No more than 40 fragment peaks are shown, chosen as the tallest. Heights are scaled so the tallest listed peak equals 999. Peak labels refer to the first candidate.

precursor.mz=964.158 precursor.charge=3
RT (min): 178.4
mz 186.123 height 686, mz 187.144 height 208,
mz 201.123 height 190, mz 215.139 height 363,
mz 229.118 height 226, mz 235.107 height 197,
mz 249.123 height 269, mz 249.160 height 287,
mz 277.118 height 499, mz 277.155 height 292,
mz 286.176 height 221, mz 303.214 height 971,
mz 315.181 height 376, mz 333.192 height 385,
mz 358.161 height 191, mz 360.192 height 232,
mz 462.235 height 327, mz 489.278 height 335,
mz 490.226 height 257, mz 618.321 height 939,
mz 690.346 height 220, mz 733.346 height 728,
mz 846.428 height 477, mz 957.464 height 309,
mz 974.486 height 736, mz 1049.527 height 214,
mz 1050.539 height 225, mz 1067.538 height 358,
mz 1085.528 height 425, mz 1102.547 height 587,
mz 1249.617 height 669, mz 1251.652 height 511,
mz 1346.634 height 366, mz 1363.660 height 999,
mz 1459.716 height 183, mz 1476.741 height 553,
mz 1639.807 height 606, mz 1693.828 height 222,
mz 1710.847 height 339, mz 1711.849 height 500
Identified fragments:
- 186.123: b2
- 187.144: int LT-CO
- 201.123: int EV-CO
- 215.139: int LT
- 229.118: int EV
- 235.107: int AY
- 249.123: int FE-CO
- 249.160: int YL-CO
- 277.118: int FE
- 277.155: int YL
- 286.176: int TLA
- 303.214: y2
- 315.181: b3-H2O
- 333.192: b3
- 358.161: int EVE
- 462.235: b4
- 489.278: y4
- 618.321: y5
- 690.346: b6
- 733.346: y6
- 846.428: y7
- 957.464: y8-NH3
- 974.486: y8
- 1049.527: b9-H2O
- 1050.539: b9-H2O isotope
- 1067.538: b9
- 1085.528: y9-NH3
- 1102.547: y9
- 1249.617: y10
- 1251.652: b11
- 1346.634: y11-NH3
- 1363.660: y11
- 1459.716: y12-NH3
- 1476.741: y12
- 1639.807: y13
- 1693.828: y14-NH3
- 1710.847: y14
- 1711.849: y14 isotope
Top hit: GKFEVEYLTLAYLNFQQLDEADRK
Confidence: near certain
Modified residues: none; Explained intensity: 97%; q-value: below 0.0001; Protein: Transcriptional regulator, putative (CT0903, Q8KDZ1); Residues: 91-114; Species: Chlorobaculum tepidum; Precursor neutral mass: 2889.452 Da

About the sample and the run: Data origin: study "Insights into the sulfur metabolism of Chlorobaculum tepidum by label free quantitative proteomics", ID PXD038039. The sample was taken from Chlorobaculum tepidum TLS. Conditions of this sample: material: whole cell lysate; time: 20 hours post incubation. The protease used was trypsin. Fragment ions were generated by HCD.